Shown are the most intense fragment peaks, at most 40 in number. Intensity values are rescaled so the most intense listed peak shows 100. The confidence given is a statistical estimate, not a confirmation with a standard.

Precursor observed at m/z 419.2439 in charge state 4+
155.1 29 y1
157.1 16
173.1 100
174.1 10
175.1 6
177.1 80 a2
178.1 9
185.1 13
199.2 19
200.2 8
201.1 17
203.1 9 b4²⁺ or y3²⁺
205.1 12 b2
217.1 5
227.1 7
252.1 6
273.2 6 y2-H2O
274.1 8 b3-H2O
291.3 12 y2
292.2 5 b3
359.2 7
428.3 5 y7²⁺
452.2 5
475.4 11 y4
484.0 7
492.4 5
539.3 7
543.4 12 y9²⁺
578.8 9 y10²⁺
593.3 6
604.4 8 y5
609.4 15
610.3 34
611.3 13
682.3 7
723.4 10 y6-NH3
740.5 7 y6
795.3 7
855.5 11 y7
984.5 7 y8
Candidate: GFSLLATEDK[+8.0142]EALK[+8.0142]K[+8.0142], almost certain
PTMs: a heavy SILAC label on K10, a heavy SILAC label on K14 and a heavy SILAC label on K15
Calculated monoisotopic mass: 1672.9462 Da
Backbone bonds with an ion: 11 of 14
Protein match: Poly [ADP-ribose] polymerase 1 (PARP1, P09874)
Protein positions: 183-197
Species: Homo sapiens
Order taken from the database: G1-F2, A12-L13

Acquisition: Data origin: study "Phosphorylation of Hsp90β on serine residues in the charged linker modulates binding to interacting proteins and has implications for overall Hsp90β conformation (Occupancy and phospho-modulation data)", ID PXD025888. Derived from Homo sapiens. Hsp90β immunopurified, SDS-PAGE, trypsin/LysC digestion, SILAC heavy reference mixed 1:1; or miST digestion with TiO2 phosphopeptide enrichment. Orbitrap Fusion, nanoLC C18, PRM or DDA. Mass spectrometer: Orbitrap Fusion. Fragment masses are of low resolution, good to about 0.5 m/z.